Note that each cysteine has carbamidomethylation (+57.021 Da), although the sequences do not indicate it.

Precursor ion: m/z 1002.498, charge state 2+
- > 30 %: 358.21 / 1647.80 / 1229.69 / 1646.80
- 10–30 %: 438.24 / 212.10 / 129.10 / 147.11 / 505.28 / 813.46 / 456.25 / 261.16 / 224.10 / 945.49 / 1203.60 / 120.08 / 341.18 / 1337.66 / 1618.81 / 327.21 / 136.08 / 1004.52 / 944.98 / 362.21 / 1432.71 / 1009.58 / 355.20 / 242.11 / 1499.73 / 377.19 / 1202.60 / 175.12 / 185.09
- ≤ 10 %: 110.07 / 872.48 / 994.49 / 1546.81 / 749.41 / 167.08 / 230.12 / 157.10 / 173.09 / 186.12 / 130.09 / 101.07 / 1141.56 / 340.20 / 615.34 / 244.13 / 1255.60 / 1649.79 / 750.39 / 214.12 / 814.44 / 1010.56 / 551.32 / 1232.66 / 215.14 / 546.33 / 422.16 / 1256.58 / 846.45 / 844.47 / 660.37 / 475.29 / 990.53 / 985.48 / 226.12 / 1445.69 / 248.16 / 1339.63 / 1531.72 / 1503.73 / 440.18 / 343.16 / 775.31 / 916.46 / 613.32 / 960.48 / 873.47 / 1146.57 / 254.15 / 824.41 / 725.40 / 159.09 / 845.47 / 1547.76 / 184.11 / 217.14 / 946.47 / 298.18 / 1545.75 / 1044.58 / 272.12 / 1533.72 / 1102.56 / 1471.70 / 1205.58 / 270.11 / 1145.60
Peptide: DGPSTTTDPLRNPFFPNK, probability 99%
Formula: C89H134N24O29; Monoisotopic mass: 2002.9749 Da; Intensity explained: 42%; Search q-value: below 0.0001; Protein: Mitochondrial 54S ribosomal protein YmL25 (CAALFM_CR10830CA, A0A1D8PUC5); Species: Candida albicans
Ions assigned: 120.08 imm F; 129.10 y1-H2O+; 130.09 y1-NH3+; 147.11 y1+; 242.11 a3+; 244.13 y2-NH3+; 261.16 y2+; 270.11 b3+; 340.20 y3-H2O+; 341.18 y3-NH3+; 343.16 int. GPST; 358.21 y3+; 440.18 b5-H2O+; 505.28 y4+; 615.34 y10++; 749.41 y6+; 775.31 b8+; 944.98 y17++; 945.49 y17++ 13C; 1141.56 b11+; 1229.69 y10+; 1255.60 b12+; 1499.73 b14+; 1546.81 y13+; 1646.80 b15+; 1647.80 b15+ 13C

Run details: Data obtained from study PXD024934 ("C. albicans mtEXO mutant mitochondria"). Organism of origin: Candida albicans. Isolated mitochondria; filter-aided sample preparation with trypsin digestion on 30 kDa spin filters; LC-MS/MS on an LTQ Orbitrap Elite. Experimental condition: material: isolated mitochondria; extract: FASP trypsin digest. The sample was digested using trypsin. Spectra were recorded on LTQ Orbitrap Elite using HCD fragmentation.